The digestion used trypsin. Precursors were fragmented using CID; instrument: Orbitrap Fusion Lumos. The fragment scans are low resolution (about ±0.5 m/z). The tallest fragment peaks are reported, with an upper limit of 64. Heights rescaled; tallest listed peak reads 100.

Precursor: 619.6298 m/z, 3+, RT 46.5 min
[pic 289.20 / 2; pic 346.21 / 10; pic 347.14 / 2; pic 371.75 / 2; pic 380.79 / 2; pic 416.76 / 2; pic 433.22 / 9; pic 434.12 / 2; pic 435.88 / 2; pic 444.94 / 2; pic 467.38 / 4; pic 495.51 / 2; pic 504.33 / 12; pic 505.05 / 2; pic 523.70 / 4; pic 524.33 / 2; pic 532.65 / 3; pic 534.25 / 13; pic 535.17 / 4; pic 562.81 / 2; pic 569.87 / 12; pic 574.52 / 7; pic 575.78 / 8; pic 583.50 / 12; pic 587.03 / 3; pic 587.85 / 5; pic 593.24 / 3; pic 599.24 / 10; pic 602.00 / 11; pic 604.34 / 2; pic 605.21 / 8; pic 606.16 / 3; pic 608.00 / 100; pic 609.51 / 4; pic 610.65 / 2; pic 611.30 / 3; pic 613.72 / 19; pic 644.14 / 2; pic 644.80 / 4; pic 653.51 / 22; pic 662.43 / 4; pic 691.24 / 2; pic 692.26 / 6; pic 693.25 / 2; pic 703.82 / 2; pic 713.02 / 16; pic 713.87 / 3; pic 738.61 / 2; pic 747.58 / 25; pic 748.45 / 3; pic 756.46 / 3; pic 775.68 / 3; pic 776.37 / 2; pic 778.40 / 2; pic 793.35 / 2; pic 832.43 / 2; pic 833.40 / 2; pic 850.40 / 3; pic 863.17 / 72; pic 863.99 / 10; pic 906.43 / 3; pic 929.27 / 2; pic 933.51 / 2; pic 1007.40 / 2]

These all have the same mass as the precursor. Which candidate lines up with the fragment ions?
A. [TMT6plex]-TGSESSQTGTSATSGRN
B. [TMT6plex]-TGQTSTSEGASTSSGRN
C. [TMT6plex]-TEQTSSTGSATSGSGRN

Choice A, [TMT6plex]-TGSESSQTGTSATSGRN. The matched b and y ions number 15 for A, 4 for B and 6 for C.

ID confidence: 99%
Fragment matches:
* 289.20 = y2
* 346.21 = y3
* 433.22 = y4
* 434.12 = y4 isotope
* 504.33 = b8++
* 534.25 = y5
* 535.17 = y5 isotope
* 583.50 = b10++
* 604.34 = b4
* 605.21 = y6
* 606.16 = y6 isotope
* 613.72 = p-H2O+++
* 653.51 = b12-H2O++
* 662.43 = b12++
* 713.02 = b13++
* 747.58 = b14-H2O++
* 756.46 = b14++
* 778.40 = b6
* 793.35 = y8
* 832.43 = y9-H2O
* 850.40 = y9
* 863.17 = b16++
* 906.43 = b7
* 1007.40 = b8